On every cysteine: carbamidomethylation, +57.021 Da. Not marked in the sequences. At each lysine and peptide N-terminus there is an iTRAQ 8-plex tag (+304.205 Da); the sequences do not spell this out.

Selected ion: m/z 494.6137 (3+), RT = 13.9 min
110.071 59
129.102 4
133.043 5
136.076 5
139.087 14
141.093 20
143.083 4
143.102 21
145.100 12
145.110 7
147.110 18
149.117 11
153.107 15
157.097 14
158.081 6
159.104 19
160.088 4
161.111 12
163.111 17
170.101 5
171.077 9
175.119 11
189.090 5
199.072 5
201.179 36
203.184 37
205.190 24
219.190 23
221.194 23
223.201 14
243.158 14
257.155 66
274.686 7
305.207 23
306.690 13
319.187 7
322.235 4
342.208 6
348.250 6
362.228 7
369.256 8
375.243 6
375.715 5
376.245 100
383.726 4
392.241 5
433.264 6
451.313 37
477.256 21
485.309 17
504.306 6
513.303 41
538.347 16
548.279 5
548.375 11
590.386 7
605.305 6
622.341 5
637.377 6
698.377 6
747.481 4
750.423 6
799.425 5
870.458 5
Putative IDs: {"AHVATCSK": 0.99}
Calculated monoisotopic mass: 1480.8282 Da
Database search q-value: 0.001
Neutral mass: 1480.819 Da
Residues whose order the peaks leave open: none
Labelled peaks:
110.071: immonium H
133.043: immonium C(cam)
257.155: b2²⁺
306.690: b3²⁺
342.208: b4²⁺
348.250: a1
376.245: b1
383.726: b5-H2O²⁺
451.313: y1
485.309: a2
513.303: b2
538.347: y2
698.377: y3
799.425: y4
870.458: y5

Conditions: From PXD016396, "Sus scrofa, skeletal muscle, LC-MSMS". The biological material was derived from Sus scrofa domesticus. Sample conditions: run type: fraction series; strain: Duroc x Landrace x Large White crossbred; material: longissimus dorsi skeletal muscle; multiplexed diets: control (1.31% lysine), lysine deficiency (0.83% lysine), lysine rescue, pooled reference; fraction: 12. The peptides come from proteins digested with trypsin. Fragmentation was carried out by HCD, with Orbitrap Fusion as the instrument.